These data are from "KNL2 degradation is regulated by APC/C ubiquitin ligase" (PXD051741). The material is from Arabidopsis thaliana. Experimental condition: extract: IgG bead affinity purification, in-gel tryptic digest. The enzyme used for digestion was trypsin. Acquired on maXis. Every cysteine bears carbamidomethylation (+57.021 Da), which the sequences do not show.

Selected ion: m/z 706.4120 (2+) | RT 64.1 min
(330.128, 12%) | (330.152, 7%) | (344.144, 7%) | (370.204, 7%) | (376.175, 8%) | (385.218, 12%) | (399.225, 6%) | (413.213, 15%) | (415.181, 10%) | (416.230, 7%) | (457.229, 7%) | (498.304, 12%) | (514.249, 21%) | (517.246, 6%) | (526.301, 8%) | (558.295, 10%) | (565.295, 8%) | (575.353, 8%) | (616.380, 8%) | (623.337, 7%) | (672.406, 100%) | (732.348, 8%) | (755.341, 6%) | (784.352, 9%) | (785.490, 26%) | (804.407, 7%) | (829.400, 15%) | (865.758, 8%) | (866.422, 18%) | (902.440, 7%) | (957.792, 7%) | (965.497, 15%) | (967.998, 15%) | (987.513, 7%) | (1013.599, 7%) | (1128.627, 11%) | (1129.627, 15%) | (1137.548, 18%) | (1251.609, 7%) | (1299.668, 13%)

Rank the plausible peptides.
AIVDDILPPAFLK
Certainty: 99%

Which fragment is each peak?
y5+ (575.353), y6+ (672.406), y7+ (785.490), y9+ (1013.599), y10+ (1128.627), b4+ (399.225), b5+ (514.249), int(VDD) (330.128), int(DDI) (344.144), int(DDIL) (457.229), int(PPAFL) (526.301), y10+ isotope (1129.627)

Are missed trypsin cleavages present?
None.